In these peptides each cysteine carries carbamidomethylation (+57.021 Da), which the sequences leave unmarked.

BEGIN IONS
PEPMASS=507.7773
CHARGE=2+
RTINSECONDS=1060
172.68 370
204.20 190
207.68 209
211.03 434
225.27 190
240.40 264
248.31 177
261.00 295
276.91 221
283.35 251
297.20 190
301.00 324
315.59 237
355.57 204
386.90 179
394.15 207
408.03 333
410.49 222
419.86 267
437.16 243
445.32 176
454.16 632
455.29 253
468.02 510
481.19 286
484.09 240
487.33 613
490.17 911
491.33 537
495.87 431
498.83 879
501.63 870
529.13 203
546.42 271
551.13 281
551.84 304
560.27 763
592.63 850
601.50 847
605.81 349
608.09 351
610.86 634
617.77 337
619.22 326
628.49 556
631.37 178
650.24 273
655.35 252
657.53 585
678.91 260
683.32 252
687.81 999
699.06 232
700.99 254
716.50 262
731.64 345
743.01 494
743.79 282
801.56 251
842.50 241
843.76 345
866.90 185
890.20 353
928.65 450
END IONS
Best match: TAVDLEAPAK (highly likely, 90%)
Mass error: +0.7 ppm; Matched intensity: 8%; Measured neutral mass: 1013.540 Da; Order taken from the database: T1-A2, L5-K10
Labelled peaks: b(2) at 172.68 | b(4) at 386.90 | precursor-H2O++ at 498.83 | y(7) at 743.01

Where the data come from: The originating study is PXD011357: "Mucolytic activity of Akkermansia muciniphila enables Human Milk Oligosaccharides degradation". Derived from Akkermansia muciniphila ATCC BAA-835. The sample: strain: Muc T (ATCC BAA-835); material: cells; genotype: wild type; medium: basal medium with 0.5% purified mucin; time: 15 h. Protease used: trypsin. Instrument used: LTQ Orbitrap. Fragmentation used: CID. MS2 resolution: low (0.5 m/z tolerance).